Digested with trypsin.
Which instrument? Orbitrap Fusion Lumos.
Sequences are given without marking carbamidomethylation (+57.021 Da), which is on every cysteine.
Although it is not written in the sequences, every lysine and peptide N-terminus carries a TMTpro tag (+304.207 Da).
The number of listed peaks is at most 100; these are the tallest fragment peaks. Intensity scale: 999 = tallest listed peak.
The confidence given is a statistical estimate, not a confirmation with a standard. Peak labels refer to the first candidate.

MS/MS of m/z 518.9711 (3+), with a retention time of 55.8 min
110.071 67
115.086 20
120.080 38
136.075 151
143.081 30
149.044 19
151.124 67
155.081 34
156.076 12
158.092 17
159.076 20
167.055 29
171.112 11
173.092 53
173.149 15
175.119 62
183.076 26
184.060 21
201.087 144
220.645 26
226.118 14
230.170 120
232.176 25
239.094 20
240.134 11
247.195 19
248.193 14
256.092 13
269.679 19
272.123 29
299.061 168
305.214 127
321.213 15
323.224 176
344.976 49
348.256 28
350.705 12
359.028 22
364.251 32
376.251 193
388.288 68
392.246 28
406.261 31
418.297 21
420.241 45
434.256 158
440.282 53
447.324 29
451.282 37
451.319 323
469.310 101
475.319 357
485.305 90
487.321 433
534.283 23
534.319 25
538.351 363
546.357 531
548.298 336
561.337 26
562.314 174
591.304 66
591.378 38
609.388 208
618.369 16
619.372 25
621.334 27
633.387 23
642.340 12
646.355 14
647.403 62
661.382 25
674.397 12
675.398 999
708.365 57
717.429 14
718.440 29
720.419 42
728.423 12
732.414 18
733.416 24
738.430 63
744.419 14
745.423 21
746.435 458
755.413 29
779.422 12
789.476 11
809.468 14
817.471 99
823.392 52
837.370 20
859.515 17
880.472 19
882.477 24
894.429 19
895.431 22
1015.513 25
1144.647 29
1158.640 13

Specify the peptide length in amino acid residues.
The peptide is 10 residues long.

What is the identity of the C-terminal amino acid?
Lysine, symbol K.

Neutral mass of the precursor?
Subtract 1.00728 from the m/z and multiply the result by 3: 1553.891 Da.

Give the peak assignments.
115.086 = internal-AA-CO | 143.081 = internal-AA | 159.076 = internal-AS | 171.112 = internal-VA | 173.092 = internal-AE-CO | 183.076 = internal-AE-H2O | 201.087 = internal-AE | 269.679 = y2++ | 272.123 = internal-AEA | 305.214 = intact tag | 348.256 = a1 | 376.251 = b1 | 447.324 = a2 | 451.319 = y1 | 475.319 = b2 | 538.351 = y2 | 546.357 = b3 | 591.378 = y3-H2O | 609.388 = y3 | 647.403 = a4 | 675.398 = b4 | 718.440 = a5 | 720.419 = y4-H2O | 728.423 = b5-H2O | 738.430 = y4 | 746.435 = b5 | 789.476 = a6 | 809.468 = y5 | 817.471 = b6

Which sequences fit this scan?
AVAEAAEASK, 99%

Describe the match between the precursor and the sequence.
With a calculated m/z of 518.9709, the error comes to +0.3 ppm.

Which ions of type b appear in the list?
b1, b2, b3, b4, b5 and b6.

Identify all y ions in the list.
y1, y2, y3, y4 and y5.

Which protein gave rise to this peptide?
Cytoplasmic 60S subunit biogenesis factor ZNF622 (Znf622, Q91VY9), residues 56 to 65; the same sequence is also encoded elsewhere (other genes: 1).